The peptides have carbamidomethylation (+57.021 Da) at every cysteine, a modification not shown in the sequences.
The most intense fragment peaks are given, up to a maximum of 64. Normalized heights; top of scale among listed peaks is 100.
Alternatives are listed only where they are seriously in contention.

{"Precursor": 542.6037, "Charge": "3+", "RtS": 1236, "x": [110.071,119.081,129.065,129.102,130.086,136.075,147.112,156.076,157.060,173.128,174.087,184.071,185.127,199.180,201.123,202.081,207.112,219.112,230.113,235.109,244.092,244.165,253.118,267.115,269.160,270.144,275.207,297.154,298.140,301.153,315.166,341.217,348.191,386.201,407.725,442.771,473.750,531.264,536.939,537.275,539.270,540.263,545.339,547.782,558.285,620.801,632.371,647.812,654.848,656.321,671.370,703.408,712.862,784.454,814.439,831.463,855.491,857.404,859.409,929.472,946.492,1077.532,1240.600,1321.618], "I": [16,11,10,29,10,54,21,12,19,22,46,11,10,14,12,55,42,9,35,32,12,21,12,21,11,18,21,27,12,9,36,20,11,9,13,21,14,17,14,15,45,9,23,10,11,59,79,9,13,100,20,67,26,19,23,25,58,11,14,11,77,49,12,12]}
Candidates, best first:
* NSIAYMDQASGNVKK, secure, 99%
Mods: none
Elemental formula: C68H112N20O24S
Precursor mass error: +0.8 ppm
Matched intensity: 70%
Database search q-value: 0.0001
Neutral mass: 1624.789 Da
Fragment ions: 129.102: y1-18 | 130.086: y1-17 | 136.075: imm(Y) | 147.112: y1 | 173.128: int(SI-28) | 174.087: a2 | 184.071: b2-18 | 185.127: int(IA) | 201.123: int(SI) | 202.081: b2 | 207.112: int(AY-28) | 235.109: int(AY) | 244.092: int(DQ) | 275.207: y2 | 297.154: b3-18 | 298.140: b3-17 | 315.166: b3 | 348.191: int(IAY) | 386.201: b4 | 407.725: y8-17^2 | 473.750: y9^2 | 539.270: y10^2 | 545.339: y5 | 620.801: y11^2 | 632.371: y6 | 647.812: y12-17^2 | 656.321: y12^2 | 703.408: y7 | 712.862: y13^2 | 814.439: y8-17 | 831.463: y8 | 929.472: y9-17 | 946.492: y9 | 1077.532: y10 | 1240.600: y11

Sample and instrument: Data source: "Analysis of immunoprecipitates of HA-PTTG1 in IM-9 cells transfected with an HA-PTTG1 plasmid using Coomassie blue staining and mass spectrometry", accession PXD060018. Sample organism: Homo sapiens. Experimental condition: strain: IM-9; material: cells; genotype: overexpression of HA-PTTG1; treatment: anti-HA immunoprecipitation (bait HA-PTTG1); extract: anti-HA agarose immunoprecipitate, SDS-PAGE gel bands. Protein digestion was performed with trypsin. The mass spectrometer used was LTQ Orbitrap, with HCD as the fragmentation method.